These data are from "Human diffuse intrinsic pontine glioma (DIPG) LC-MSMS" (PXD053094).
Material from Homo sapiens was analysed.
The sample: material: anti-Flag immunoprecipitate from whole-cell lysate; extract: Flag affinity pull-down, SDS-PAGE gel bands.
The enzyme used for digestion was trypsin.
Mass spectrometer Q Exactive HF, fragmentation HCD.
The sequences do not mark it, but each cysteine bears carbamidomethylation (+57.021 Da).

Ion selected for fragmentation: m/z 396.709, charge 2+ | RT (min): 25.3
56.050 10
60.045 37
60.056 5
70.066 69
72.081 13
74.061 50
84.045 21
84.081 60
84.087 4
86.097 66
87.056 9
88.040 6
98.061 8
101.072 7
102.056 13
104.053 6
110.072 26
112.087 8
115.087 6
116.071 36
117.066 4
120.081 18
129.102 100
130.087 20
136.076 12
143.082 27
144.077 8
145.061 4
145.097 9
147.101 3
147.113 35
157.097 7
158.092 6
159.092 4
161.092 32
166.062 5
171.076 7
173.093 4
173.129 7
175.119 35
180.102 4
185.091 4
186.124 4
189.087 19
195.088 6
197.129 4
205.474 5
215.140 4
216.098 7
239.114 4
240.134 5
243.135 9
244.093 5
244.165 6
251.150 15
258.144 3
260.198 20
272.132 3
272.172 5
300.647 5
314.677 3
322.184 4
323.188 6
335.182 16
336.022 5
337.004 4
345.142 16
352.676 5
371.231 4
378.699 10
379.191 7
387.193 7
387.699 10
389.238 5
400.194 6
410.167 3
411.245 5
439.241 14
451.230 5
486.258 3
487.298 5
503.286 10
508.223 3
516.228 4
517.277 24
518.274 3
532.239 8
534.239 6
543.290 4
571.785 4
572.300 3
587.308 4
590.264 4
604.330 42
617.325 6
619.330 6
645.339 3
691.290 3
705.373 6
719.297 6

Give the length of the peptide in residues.
It has 7 residues.

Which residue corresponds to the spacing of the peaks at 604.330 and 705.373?
The match is threonine (T): gap 101.043, residue mass 101.048.

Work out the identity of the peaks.
147.113 -> y1 +K; 260.198 -> y2 +L; 389.238 -> y3 +E; 503.286 -> y4 +N; 604.330 -> y5 +T; 705.373 -> y6 +T; 189.087 -> b2 +ST; 129.102 -> y1-H2O; 130.087 -> y1-NH3; 371.231 -> y3-H2O; 486.258 -> y4-NH3; 587.308 -> y5-NH3; 171.076 -> b2-H2O; 60.045 -> a1; 161.092 -> a2; 387.699 -> p-H2O^2+; 345.142 -> int(TNE); 74.061 -> imm T; 84.045 -> imm E-H2O; 84.081 -> imm K-NH3; 86.097 -> imm L/I; 87.056 -> imm N; 102.056 -> imm E

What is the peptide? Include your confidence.
STTNELK
Confidence in the match: high, 99%

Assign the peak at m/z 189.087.
The peak at m/z 189.087 is the ion b2, which here means the first 2 residues (ST), charge 1+.